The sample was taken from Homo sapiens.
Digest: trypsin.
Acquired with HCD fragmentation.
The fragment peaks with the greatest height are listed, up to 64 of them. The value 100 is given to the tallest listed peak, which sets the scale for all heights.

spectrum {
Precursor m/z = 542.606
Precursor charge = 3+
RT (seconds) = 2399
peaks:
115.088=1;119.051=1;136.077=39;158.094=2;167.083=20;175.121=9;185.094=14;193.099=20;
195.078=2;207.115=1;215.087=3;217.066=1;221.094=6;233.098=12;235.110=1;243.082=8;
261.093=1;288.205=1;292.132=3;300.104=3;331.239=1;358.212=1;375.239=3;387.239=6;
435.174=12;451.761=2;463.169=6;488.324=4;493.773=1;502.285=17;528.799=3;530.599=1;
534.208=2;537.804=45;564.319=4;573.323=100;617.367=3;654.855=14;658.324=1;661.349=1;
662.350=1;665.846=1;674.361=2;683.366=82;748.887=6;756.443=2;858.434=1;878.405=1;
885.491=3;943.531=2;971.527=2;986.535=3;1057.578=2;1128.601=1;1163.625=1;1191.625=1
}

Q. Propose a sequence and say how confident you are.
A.
1. EMGYAATEREISLR: 99%

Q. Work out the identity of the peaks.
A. imm(Y) = 136.08; y1-NH3 = 158.09; y1 = 175.12; int. GY-CO = 193.10; int. YA-CO = 207.12; int. GY = 221.09; a2 = 233.10; int. YA = 235.11; b2-H2O = 243.08; b2 = 261.09; y2 = 288.21; int. GYA = 292.13; b3-H2O = 300.10; y3-NH3 = 358.21; y3 = 375.24; y6++ = 387.24; y7++ = 451.76; b4-H2O = 463.17; y4 = 488.32; y8-NH3++ = 493.77; y8++ = 502.29; y9-H2O++ = 528.80; b5-H2O = 534.21; y9++ = 537.80; y10-H2O++ = 564.32; y10++ = 573.32; y5 = 617.37; y11++ = 654.86; y12-H2O++ = 674.36; y12++ = 683.37; y13++ = 748.89; y6-NH3 = 756.44; y7-NH3 = 885.49; y8-NH3 = 986.54; y9-NH3 = 1057.58

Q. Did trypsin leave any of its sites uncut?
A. 1 missed: after R9.

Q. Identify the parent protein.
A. Butyrophilin subfamily 3 member A2 (BTN3A2, P78410), residues 292 to 305.

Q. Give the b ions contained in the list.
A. b2.